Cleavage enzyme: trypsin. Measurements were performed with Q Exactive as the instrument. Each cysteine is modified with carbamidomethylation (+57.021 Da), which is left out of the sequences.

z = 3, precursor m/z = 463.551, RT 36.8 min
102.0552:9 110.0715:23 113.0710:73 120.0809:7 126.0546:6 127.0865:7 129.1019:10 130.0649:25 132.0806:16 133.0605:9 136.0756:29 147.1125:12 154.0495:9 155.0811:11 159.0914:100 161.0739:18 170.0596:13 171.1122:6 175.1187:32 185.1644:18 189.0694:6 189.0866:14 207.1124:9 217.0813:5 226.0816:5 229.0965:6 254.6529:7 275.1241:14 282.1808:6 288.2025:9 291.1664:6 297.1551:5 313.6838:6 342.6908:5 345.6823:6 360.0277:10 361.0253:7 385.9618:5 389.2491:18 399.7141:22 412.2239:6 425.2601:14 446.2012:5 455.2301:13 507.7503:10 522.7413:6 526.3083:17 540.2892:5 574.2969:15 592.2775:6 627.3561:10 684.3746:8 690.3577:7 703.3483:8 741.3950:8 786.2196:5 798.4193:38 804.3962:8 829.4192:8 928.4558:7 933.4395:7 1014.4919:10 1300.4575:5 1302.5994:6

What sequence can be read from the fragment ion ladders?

The precursor sits at m/z 463.551 with charge 3+, so the neutral mass is 1387.631 Da.

y-ion ladder, read starting at the C-terminus, from H2O plus a proton (19.018):
y1 175.1187: +156.1009 = R
y2 288.2025: +113.0838 = L/I
y3 389.2491: +101.0466 = T
y4 526.3083: +137.0592 = H
y5 627.3561: +101.0478 = T
y6 684.3746: +57.0185 = G
y7 741.3950: +57.0204 = G
y8 798.4193: +57.0243 = G
y10 1014.4919: +216.0726 = a gap (could be D + T, or E + S, in either order)
From the final y ion to the full peptide (MH+): 374.15 = a gap that this step does not resolve

Reading, N- to C-terminus: [374.15][216.0726]GGGTHTLR (unresolved stretches are given as masses). I and L are not distinguished.

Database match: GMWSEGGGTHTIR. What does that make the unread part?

The gap of 374.15 is GMW, calculated 374.141.
The gap of 216.0726 is SE, calculated 216.075.
Its calculated mass is 1387.630 Da, and the precursor gives 1387.631.

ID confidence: 99%
Peak annotations: 102.0552 (imm. E), 110.0715 (imm. H), 159.0914 (imm. W), 161.0739 (a2), 175.1187 (y1), 189.0694 (b2), 189.0866 (int(SE-CO)), 217.0813 (int(SE)), 254.6529 (y4-H2O++), 288.2025 (y2), 342.6908 (y6++), 389.2491 (y3), 399.7141 (y8++), 455.2301 (y9-H2O++), 507.7503 (y10++), 526.3083 (y4), 592.2775 (y11-NH3++), 627.3561 (y5), 684.3746 (y6), 741.3950 (y7), 798.4193 (y8), 1014.4919 (y10)